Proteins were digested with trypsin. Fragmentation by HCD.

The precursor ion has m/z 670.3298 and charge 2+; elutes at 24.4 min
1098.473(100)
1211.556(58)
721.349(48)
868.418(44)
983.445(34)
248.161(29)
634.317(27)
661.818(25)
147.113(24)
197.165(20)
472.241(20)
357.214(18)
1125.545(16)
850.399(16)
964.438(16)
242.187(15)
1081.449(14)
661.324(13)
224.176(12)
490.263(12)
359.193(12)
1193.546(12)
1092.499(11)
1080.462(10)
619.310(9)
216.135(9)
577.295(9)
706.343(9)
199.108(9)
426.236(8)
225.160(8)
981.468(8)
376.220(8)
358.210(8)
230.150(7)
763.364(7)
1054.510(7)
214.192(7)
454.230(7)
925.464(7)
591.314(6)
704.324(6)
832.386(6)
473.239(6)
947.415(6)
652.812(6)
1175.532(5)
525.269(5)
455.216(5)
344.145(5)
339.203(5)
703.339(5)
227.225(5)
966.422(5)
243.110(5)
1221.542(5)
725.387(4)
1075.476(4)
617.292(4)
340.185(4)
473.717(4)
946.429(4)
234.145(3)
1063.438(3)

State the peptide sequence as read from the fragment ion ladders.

The 2+ precursor ion, m/z 670.3298, has neutral mass 1338.645 Da.

Stepping through the y ions from the C-terminus, beginning from water plus a proton (19.018):
y1 147.113: +128.095 = K
y2 248.161: +101.048 = T
y3 376.220: +128.059 = Q
y4 490.263: +114.043 = N
y5 577.295: +87.032 = S
y6 634.317: +57.022 = G
y7 721.349: +87.032 = S
y8 868.418: +147.069 = F
y9 983.445: +115.027 = D
y10 1098.473: +115.028 = D
y11 1211.556: +113.083 = L/I
Delta mass, final y ion to intact peptide (MH+): 128.10 = K

Reading the b ions from the N-terminus, with a proton (1.007) as the start:
b2 242.187: +241.180 = a gap (could be K + L/I, in either order)
b3 357.214: +115.027 = D
b4 472.241: +115.027 = D
b5 619.310: +147.069 = F
b6 706.343: +87.033 = S
b7 763.364: +57.021 = G
b8 850.399: +87.035 = S
b9 964.438: +114.039 = N
b10 1092.499: +128.061 = Q
b11 1193.546: +101.047 = T
From the final b ion to the whole peptide (MH+ minus water): 128.10 = K

The peptide matched here is KLDDFSGSNQTK; its mass is calculated as 1338.642 Da. These steps cannot tell L from I.

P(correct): 99%
Matched peaks: 147.11 y1; 248.16 y2; 376.22 y3; 490.26 y4; 577.30 y5; 634.32 y6; 721.35 y7; 868.42 y8; 983.45 y9; 1098.47 y10; 1211.56 y11; 242.19 b2; 357.21 b3; 472.24 b4; 619.31 b5; 706.34 b6; 763.36 b7; 850.40 b8; 964.44 b9; 1092.50 b10; 1193.55 b11; 230.15 y2-18; 358.21 y3-18; 359.19 y3-17; 473.24 y4-17; 617.29 y6-17; 703.34 y7-18; 704.32 y7-17; 966.42 y9-17; 1080.46 y10-18; 1081.45 y10-17; 224.18 b2-18; 225.16 b2-17; 339.20 b3-18; 340.19 b3-17; 454.23 b4-18; 455.22 b4-17; 832.39 b8-18; 946.43 b9-18; 947.42 b9-17; 473.72 b9-18^2+; 1075.48 b10-17; 1175.53 b11-18; 214.19 a2; 591.31 a5; 661.32 p-18^2+; 661.82 p-17^2+; 243.11 int. NQ; 344.15 int. LDD
Further peaks fit a co-eluting peptide: SKAEAESLYQSK (2+, m/z 670.84): 216.14 b2; 234.15 y2; 525.27 y4; 725.39 y6; 925.46 y8; 1054.51 y9; 1125.55 y10